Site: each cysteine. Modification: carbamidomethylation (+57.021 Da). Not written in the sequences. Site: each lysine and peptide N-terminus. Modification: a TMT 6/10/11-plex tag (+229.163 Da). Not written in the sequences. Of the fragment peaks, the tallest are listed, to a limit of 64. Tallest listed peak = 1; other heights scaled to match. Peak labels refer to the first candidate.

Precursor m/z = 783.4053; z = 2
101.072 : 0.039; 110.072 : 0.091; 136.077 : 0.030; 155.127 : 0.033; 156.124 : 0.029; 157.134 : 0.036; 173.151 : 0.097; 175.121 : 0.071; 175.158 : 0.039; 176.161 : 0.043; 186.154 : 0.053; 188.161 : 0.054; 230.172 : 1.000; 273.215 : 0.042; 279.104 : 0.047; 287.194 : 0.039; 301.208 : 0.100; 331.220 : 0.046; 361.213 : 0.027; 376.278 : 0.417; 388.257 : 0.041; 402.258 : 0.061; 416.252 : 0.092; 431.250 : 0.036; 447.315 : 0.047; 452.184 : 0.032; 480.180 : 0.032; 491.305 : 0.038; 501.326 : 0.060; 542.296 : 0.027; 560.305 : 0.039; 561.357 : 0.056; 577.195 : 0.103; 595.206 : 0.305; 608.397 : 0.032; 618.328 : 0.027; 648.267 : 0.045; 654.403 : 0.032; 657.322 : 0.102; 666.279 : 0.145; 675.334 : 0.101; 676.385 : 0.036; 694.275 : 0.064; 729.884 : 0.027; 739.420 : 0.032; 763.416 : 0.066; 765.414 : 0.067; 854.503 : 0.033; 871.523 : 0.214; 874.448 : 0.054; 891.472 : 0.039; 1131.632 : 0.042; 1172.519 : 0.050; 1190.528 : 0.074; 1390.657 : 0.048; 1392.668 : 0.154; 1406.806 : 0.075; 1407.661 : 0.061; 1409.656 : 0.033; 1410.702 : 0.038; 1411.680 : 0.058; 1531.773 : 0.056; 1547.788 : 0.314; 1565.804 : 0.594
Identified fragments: 101.072 imm Q | 230.172 cleaved tag | 376.278 y1+ | 491.305 y2+ | 542.296 b2-H2O+ | 560.305 b2+ | 657.322 b3-H2O+ | 675.334 b3+ | 676.385 y4+ | 763.416 y5+ | 874.448 y6-NH3+ | 891.472 y6+ | 1172.519 b8-H2O+ | 1190.528 b8+ | 1565.804 prec+
Proposed peptide: W[Oxidation]QDQSGQDK (0.35)

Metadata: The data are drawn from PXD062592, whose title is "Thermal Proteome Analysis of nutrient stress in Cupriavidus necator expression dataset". Species sampled: Cupriavidus necator H16. Sample details: strain: H16; material: cells. The protease used was trypsin. Source instrument: Q Exactive. These are deconvoluted peaks, so an ion of higher charge, the precursor included, can appear at its 1+ m/z.